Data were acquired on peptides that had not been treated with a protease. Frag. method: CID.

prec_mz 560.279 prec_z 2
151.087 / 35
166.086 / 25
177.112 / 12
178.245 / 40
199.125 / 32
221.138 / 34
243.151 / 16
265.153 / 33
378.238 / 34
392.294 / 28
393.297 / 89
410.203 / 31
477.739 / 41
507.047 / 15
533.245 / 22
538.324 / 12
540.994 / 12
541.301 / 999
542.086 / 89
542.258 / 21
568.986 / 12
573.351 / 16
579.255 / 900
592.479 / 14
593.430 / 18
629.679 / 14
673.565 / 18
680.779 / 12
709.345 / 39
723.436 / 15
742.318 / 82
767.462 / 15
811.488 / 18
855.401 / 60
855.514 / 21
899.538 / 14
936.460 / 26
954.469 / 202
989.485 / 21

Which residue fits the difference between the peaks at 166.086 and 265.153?
The residue mass of valine (V) is 99.068, which matches the gap of 99.067.

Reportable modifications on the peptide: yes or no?
No.

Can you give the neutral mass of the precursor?
Mass (neutral) 1118.543 Da, computed as (m/z − 1.00728) × 2.

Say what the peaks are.
y1 at 166.086, y2 at 265.153, y3 at 378.238, y4 at 541.301, b5 at 579.255, b6 at 742.318, b7 at 855.401, b8 at 954.469, b8-H2O at 936.460

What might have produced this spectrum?
ATYGWYIVF
Estimated confidence: very high, 99%

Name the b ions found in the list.
b5, b6, b7 and b8.

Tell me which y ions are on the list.
y1, y2, y3 and y4.

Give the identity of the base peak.
That peak, m/z 541.301, is y4: the last 4 residues (YIVF), charge 1+.